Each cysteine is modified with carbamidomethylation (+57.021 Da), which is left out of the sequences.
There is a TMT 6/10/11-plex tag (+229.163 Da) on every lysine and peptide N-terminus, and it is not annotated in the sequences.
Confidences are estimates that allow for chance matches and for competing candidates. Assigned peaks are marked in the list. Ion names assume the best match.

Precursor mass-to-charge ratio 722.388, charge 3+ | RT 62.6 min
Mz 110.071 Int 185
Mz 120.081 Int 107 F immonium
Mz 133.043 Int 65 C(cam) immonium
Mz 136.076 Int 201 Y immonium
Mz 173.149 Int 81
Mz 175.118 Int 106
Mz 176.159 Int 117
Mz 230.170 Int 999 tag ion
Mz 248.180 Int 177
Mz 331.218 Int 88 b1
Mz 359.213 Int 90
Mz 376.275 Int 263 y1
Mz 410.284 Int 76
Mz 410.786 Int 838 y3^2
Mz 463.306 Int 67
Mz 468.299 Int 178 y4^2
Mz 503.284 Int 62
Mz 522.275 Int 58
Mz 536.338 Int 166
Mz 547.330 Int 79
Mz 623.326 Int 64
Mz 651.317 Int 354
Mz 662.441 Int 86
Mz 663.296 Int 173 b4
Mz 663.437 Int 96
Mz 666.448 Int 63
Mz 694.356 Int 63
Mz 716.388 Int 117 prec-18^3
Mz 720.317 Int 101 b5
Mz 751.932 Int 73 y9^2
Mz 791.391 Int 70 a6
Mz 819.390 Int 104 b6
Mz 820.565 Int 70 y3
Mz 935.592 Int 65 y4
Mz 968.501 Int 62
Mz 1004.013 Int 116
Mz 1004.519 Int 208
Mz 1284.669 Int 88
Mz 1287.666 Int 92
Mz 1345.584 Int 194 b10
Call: TCGDGVYTFN[Deamidated]SKK - near certain, 98%
Modified residues: deamidation on N10 | Chemical formula: C87[13C]12H156N19[15N]3O29S | Calculated monoisotopic mass: 2164.1443 Da | Intensity explained: 59% | Bonds covered: 7 of 12 | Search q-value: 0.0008 | Protein match: Haptoglobin (HP, Q2TBU0) | Species: Bos taurus | Measured neutral mass: 2164.142 Da | Order not fixed by the main ion series: C2-D4, Y7-F9, S11-K12

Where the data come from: Taxonomy: Bos taurus. Serum proteins (35 µg) reduced with DTT, alkylated with iodoacetamide, acetone-precipitated, trypsin-digested, TMT sixplex labelled with pooled internal standard; nanoLC on C18 50 cm column, 120 min gradient, Q Exactive DDA. The sample: material: serum; time: 12-24 h after calving; mixed groups: retained placenta and physiologic puerperium samples plus pooled internal standard. Digestion protease: trypsin. Measured on Q Exactive.